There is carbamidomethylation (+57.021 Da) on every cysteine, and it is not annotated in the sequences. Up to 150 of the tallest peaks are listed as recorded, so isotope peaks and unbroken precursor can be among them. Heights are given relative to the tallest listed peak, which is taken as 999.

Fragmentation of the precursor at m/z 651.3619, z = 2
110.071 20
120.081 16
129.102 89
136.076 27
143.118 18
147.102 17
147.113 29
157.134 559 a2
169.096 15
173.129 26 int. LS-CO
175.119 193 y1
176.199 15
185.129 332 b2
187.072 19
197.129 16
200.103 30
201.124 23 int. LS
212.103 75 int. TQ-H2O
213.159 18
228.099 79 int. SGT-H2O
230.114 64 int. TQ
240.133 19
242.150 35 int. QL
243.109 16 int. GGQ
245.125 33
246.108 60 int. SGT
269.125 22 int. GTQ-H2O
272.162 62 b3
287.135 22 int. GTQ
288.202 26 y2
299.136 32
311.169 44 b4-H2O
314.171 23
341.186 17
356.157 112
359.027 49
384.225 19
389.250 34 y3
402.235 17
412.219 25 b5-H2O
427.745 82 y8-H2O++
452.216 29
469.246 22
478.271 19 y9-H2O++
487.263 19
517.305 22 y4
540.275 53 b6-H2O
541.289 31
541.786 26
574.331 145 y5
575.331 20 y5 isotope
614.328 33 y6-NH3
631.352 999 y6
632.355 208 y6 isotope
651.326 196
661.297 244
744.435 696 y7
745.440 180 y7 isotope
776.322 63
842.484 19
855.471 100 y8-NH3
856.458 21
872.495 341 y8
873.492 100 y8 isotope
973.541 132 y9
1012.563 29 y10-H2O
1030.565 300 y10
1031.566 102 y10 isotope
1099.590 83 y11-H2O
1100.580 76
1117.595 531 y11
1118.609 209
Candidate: ALSGTQLGGQTIR
How sure: secure
Could also be: n/a
Calculated mass: 1300.7099 Da
Matched intensity: 79%
Backbone bonds with an ion: 11 of 12
Neutral mass: 1300.709 Da

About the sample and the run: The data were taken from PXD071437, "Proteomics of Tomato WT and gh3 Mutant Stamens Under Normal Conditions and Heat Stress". The sample was sourced from Solanum lycopersicum. The sample: strain: Micro-Tom; material: stamens from 10 mm floral buds. The proteins were cleaved with trypsin. Spectra from Q Exactive.